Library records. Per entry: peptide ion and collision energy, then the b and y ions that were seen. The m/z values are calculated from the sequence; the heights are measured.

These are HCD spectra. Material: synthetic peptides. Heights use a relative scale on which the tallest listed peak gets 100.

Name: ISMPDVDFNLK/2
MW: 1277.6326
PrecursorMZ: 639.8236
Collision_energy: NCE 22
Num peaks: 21
147.11 1 y(1)
201.12 17 b(2)
260.20 1 y(2)
332.16 5 b(3)
374.24 1 y(3)
429.22 1 b(4)
474.25 55 y(8)(2+)
521.31 2 y(4)
539.77 65 y(9)(2+)
544.24 1 b(5)
583.28 2 y(10)(2+)
636.34 4 y(5)
643.31 1 b(6)
735.40 2 y(6)
758.34 1 b(7)
850.43 4 y(7)
947.48 100 y(8)
1019.45 1 b(9)
1078.52 10 y(9)
1132.53 1 b(10)
1165.56 10 y(10)

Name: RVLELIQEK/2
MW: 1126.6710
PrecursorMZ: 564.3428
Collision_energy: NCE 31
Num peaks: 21
147.11 38 y(1)
249.66 1 b(4)(2+)
256.18 2 b(2)
259.15 2 y(4)(2+)
276.16 35 y(2)
306.20 3 b(5)(2+)
362.74 7 b(6)(2+)
369.26 5 b(3)
404.21 19 y(3)
426.77 3 b(7)(2+)
491.29 4 b(8)(2+)
498.30 29 b(4)
517.30 8 y(4)
611.39 80 b(5)
630.38 7 y(5)
724.47 100 b(6)
759.42 3 y(6)
852.53 71 b(7)
872.51 3 y(7)
971.58 4 y(8)
981.57 46 b(8)

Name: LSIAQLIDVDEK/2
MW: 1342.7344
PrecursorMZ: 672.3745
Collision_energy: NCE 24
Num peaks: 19
147.11 43 y(1)
201.12 100 b(2)
276.16 23 y(2)
314.21 26 b(3)
385.24 39 b(4)
391.18 24 y(3)
480.26 13 y(8)(2+)
490.25 13 y(4)
513.30 27 b(5)
572.32 45 y(10)(2+)
605.28 44 y(5)
615.83 34 y(11)(2+)
626.39 27 b(6)
718.36 78 y(6)
831.45 71 y(7)
959.50 73 y(8)
1030.54 78 y(9)
1143.63 23 y(10)
1230.66 16 y(11)

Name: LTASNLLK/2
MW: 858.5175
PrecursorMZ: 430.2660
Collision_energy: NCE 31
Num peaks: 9
147.11 21 y(1)
215.14 29 b(2)
260.20 12 y(2)
487.25 8 b(5)
487.32 4 y(4)
574.36 25 y(5)
600.34 4 b(6)
645.39 100 y(6)
746.44 88 y(7)

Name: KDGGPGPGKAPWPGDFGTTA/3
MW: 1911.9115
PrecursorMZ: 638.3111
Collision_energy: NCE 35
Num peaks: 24
191.10 100 y(2)
244.13 12 b(2)
292.15 2 y(3)
301.15 5 b(3)
358.17 8 b(4)
397.71 2 b(9)(2+)
433.23 19 b(10)(2+)
481.76 9 b(11)(2+)
512.25 15 b(6)
574.80 54 b(12)(2+)
623.32 6 b(13)(2+)
651.83 7 b(14)(2+)
666.32 13 b(8)
701.34 2 y(14)(2+)
709.35 53 b(15)(2+)
765.34 8 y(8)
782.88 9 b(16)(2+)
794.42 14 b(9)
811.39 17 b(17)(2+)
861.92 9 b(18)(2+)
865.45 20 b(10)
912.44 2 b(19)(2+)
962.51 2 b(11)
1148.58 14 b(12)

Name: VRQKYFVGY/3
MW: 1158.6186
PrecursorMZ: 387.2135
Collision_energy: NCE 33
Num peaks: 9
182.08 100 y(1)
239.10 32 y(2)
256.18 11 b(2)
338.20 9 b(5)(2+)
384.24 8 b(3)
411.73 10 b(6)(2+)
512.33 18 b(4)
675.39 12 b(5)
822.46 5 b(6)

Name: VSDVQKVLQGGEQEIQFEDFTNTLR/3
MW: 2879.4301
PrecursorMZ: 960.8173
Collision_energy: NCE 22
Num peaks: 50
175.12 14 y(1)
187.11 3 b(2)
288.20 11 y(2)
302.13 9 b(3)
389.25 12 y(3)
401.20 10 b(4)
503.29 23 y(4)
529.26 11 b(5)
571.78 6 y(9)(2+)
604.34 28 y(5)
620.83 6 b(12)(2+)
635.81 21 y(10)(2+)
657.36 12 b(6)
684.86 15 b(13)(2+)
692.35 15 y(11)(2+)
749.38 100 b(14)(2+)
751.41 21 y(6)
756.43 31 b(7)
805.92 50 b(15)(2+)
820.90 12 y(13)(2+)
866.44 46 y(7)
869.51 38 b(8)
869.95 47 b(16)(2+)
885.42 3 y(14)(2+)
942.44 23 y(16)(2+)
943.49 33 b(17)(2+)
995.48 59 y(8)
997.57 48 b(9)
1006.47 16 y(17)(2+)
1008.01 12 b(18)(2+)
1054.59 6 b(10)
1063.01 8 y(18)(2+)
1065.52 6 b(19)(2+)
1111.61 3 b(11)
1112.55 3 y(19)(2+)
1139.06 6 b(20)(2+)
1142.55 82 y(9)
1176.60 3 y(20)(2+)
1189.58 5 b(21)(2+)
1240.62 15 y(21)(2+)
1240.65 15 b(12)
1246.60 3 b(22)(2+)
1270.61 70 y(10)
1353.67 2 b(24)(2+)
1368.71 6 b(13)
1383.69 22 y(11)
1497.75 10 b(14)
1512.73 5 y(12)
1610.84 11 b(15)
1640.79 2 y(13)

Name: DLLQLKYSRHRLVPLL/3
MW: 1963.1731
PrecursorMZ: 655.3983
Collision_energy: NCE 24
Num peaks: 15
132.10 25 y(1)
229.12 47 b(2)
245.19 3 y(2)
342.20 13 b(3)
342.24 15 y(3)
470.26 7 b(4)
545.85 4 y(9)(2+)
559.32 4 b(9)(2+)
627.38 19 y(10)(2+)
691.42 29 y(11)(2+)
705.90 4 b(11)(2+)
747.97 49 y(12)(2+)
812.00 100 y(13)(2+)
868.54 60 y(14)(2+)
917.05 27 b(15)(2+)

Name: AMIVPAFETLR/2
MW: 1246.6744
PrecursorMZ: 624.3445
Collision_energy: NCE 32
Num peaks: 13
175.12 2 y(1)
203.08 33 b(2)
316.17 36 b(3)
389.25 2 y(3)
415.24 3 b(4)
417.23 20 y(7)(2+)
466.76 2 y(8)(2+)
518.29 2 y(4)
665.36 5 y(5)
736.40 5 y(6)
833.45 100 y(7)
932.52 15 y(8)
1045.60 8 y(9)